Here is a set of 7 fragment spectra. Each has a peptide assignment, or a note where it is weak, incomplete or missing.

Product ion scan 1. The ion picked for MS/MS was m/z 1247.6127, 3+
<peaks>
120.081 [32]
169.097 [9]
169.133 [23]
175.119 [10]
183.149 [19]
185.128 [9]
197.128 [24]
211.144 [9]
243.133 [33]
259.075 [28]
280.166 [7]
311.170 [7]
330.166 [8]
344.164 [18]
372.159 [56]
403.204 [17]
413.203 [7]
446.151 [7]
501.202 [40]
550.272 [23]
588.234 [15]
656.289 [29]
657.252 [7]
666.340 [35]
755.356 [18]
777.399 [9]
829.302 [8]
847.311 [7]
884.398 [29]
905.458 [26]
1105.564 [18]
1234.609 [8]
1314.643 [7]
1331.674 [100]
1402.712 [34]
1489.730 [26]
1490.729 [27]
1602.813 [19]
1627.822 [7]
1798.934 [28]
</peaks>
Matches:
1. QMLESSGDPLPLSDQDVEPVLSAPESLQNLFNNR as its M+1 isotope (0.85)
Modified residues: none
Elemental formula: C160H255N43O58S
Monoisotopic mass: 3738.8047 Da
Labelled peaks:
y1+	175.119
y3+	403.204
y4+	550.272
y6+	777.399
y7+	905.458
y9+	1105.564
y10+	1234.609
y11+	1331.674
y11++	666.340
y12+	1402.712
y13+	1489.730
y14+	1602.813
y16+	1798.934
y11-NH3+	1314.643
AP internal	169.097
PV-CO internal	169.133
PL-CO internal	183.149
PV internal	197.128
PL internal	211.144
LE internal	243.133
LES internal	330.166
PLSD internal	413.203
SDQD internal	446.151
PLSDQD internal	656.289
imm(F)	120.081
y13+ 13C	1490.729

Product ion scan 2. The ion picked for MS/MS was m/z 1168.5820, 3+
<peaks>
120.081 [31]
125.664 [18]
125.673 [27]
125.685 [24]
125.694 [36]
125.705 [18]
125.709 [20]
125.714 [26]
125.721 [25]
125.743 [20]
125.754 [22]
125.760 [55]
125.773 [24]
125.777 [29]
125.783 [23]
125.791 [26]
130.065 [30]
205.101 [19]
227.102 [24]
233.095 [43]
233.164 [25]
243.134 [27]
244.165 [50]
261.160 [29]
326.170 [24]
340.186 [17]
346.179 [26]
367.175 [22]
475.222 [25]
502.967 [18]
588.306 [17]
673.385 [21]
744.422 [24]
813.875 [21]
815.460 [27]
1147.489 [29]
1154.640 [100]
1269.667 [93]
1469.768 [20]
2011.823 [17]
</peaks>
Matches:
1. TMIELSDNENPWTIFLETVDPELAASGATLPK as its M+1 isotope (0.90)
Modified residues: none
Elemental formula: C156H244N36O53S
Monoisotopic mass: 3501.7225 Da
Labelled peaks:
y2+	244.165
y7+	673.385
y8+	744.422
y9+	815.460
y12+	1154.640
y13+	1269.667
b2+	233.095
b3+	346.179
b4+	475.222
b5+	588.306
b10+	1147.489
a2+	205.101
PE internal	227.102
IF-CO internal	233.164
IE internal	243.134
IF internal	261.160
PEL internal	340.186
imm(F)	120.081

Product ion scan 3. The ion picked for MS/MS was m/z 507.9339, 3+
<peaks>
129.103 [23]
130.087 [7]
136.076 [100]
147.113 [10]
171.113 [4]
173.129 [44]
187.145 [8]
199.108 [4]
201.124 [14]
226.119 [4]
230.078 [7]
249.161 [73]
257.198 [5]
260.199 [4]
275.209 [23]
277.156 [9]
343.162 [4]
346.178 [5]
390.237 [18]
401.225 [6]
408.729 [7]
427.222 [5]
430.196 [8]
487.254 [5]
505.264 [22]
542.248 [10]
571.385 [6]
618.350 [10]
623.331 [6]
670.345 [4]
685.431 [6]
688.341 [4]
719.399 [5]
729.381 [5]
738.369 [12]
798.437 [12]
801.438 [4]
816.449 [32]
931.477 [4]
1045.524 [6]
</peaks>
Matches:
1. LYSLNDPTLN(+0.98)DKK (0.99)
Modified residues: deamidation on N10
Elemental formula: C67H108N16O24
Monoisotopic mass: 1520.7722 Da
Labelled peaks:
y1+	147.113
y2+	275.209
y3+	390.237
y4+	505.264
y5+	618.350
y6+	719.399
y7+	816.449
y7++	408.729
y8+	931.477
y9+	1045.524
b2+	277.156
b12++	688.341
y1-H2O+	129.103
y1-NH3+	130.087
y2-H2O+	257.198
y4-H2O+	487.254
y7-H2O+	798.437
b3-H2O+	346.178
a2+	249.161
PT-CO internal	171.113
SL-CO internal	173.129
PT internal	199.108
SL internal	201.124
ND internal	230.078
LND internal	343.162
DPTL internal	427.222
SLND internal	430.196
PTLN(+0.98)D internal	542.248
PTLN(+0.98)DK internal	670.345
imm(Y)	136.076

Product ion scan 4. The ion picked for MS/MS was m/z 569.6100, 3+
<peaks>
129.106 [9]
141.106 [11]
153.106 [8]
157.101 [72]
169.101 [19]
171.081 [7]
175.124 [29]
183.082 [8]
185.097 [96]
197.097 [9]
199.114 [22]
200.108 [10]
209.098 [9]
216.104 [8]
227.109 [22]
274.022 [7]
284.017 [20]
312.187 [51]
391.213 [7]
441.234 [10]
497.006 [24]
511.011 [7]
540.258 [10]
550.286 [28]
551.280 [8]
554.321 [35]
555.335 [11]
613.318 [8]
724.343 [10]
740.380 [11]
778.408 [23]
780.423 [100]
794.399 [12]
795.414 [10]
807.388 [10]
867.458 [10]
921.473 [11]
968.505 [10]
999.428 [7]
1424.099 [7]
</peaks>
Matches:
1. (+43.01)-PSPAGSAQTSPELEHR (0.60)
Labelled peaks:
y9-NH3++	540.258

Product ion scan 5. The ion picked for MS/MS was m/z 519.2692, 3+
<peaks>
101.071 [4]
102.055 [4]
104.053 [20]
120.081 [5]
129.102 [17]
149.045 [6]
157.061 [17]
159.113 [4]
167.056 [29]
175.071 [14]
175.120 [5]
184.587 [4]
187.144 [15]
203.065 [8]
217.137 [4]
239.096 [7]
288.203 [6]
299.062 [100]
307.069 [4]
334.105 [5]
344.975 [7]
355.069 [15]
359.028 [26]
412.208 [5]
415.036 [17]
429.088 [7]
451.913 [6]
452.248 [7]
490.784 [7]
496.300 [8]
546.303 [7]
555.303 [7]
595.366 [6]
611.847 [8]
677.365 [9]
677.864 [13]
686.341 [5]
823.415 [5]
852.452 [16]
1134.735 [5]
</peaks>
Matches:
1. SDMLEKEQVAHIR (0.99)
Modified residues: none
Elemental formula: C65H110N20O22S
Monoisotopic mass: 1554.7824 Da
Labelled peaks:
y1+	175.120
y2+	288.203
y4+	496.300
y5+	595.366
y8++	490.784
y9++	555.303
y10++	611.847
y11++	677.365
y11+++	451.913
b2+	203.065
b3+	334.105
y9-H2O++	546.303
a2+	175.071
imm(Q)	101.071
imm(E)	102.055
imm(M)	104.053
y11+++ 13C	452.248
y11++ 13C	677.864

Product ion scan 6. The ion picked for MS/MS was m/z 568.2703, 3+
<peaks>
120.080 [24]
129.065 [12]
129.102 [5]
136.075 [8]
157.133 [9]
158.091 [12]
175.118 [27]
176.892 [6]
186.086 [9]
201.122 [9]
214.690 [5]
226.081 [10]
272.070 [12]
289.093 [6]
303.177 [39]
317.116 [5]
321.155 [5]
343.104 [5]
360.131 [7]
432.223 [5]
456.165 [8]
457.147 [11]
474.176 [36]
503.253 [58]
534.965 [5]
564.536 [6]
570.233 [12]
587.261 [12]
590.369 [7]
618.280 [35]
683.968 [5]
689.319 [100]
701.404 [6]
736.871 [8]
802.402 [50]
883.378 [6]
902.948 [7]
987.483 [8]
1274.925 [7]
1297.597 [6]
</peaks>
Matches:
1. QC(+57.02)ANLQNAIADAEQR as its M+1 isotope (0.90)
Modified residues: carbamidomethylation on C2
Elemental formula: C67H112N24O26S
Monoisotopic mass: 1700.7900 Da
Labelled peaks:
y1+	175.118
y2+	303.177
y3+	432.223
y4+	503.253
y5+	618.280
y6+	689.319
y7+	802.402
y9+	987.483
b2+	289.093
b3+	360.131
b4+	474.176
b5+	587.261
y1-NH3+	158.091
b2-NH3+	272.070
b3-NH3+	343.104
b4-H2O+	456.165
b4-NH3+	457.147
b5-NH3+	570.233
b8-NH3+	883.378
AN internal	186.086

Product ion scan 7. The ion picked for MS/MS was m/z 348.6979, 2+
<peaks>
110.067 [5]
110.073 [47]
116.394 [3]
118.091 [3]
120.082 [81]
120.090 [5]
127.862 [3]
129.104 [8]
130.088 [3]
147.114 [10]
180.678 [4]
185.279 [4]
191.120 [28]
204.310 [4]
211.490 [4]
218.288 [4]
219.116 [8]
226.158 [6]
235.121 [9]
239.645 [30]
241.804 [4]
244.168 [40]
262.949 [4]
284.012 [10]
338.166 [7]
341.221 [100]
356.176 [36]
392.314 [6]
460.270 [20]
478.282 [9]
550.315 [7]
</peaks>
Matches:
1. FAHPPK (0.85)
Modified residues: none
Elemental formula: C34H49N9O7
Monoisotopic mass: 695.3755 Da
Labelled peaks:
y1+	147.114
y2+	244.168
y3+	341.221
y4+	478.282
y4++	239.645
b2+	219.116
b3+	356.176
y1-H2O+	129.104
y1-NH3+	130.088
y2-H2O+	226.158
y4-H2O+	460.270
b3-H2O+	338.166
a2+	191.120
HP internal	235.121
imm(H)	110.073
imm(F)	120.082

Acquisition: Species: Homo sapiens. Proteins were digested with trypsin. How were the ions fragmented? By HCD.